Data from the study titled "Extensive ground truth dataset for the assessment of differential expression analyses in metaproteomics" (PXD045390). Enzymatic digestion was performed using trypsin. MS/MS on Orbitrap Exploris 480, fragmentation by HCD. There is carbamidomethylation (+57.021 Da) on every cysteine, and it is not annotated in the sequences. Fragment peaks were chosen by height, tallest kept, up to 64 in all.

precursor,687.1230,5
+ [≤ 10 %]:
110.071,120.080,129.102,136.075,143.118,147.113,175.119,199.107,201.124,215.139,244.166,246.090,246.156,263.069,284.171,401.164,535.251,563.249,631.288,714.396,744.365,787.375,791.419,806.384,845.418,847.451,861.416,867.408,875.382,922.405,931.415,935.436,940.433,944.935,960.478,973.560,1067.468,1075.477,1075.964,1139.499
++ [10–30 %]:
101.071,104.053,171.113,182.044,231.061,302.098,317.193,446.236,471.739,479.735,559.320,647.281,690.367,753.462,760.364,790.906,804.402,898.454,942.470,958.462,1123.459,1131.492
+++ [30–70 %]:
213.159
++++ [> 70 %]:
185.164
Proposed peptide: VLDDAVGIDHGFMTTIHSYTGDQPTLDTM(ox)HK
Estimated probability: 0.45
Lower-ranked matches: VLDDAVGIDHGFM(ox)TTIHSYTGDQPTLDTMHK (0.45)
Localization is not certain.
Observed mass: 3430.579 Da
Peak annotations under the best match: y1 = 147.113; y2 = 284.171; y5 = 647.281; y6 = 760.364; y7 = 861.416; y8 = 958.462; y8++ = 479.735; y25+++ = 940.433; b2 = 213.159; b9 = 898.454; y1-H2O = 129.102; y9-NH3++ = 535.251; a2 = 185.164; AV-CO internal = 143.118; AV internal = 171.113; PT internal = 199.107; TI internal = 215.139; DD internal = 231.061; DDA internal = 302.098; DDAV internal = 401.164; Q immonium = 101.071; M immonium = 104.053; H immonium = 110.071; F immonium = 120.080; Y immonium = 136.075
Probably mixed in: YGADGVSGVDSDMNMLEAAR/3 at m/z 686.63, with y1 = 175.119; y2 = 246.156; y3 = 317.193; y4 = 446.236; y5 = 559.320; b6 = 563.249; y7 = 804.402; y8 = 935.436; b12 = 1123.459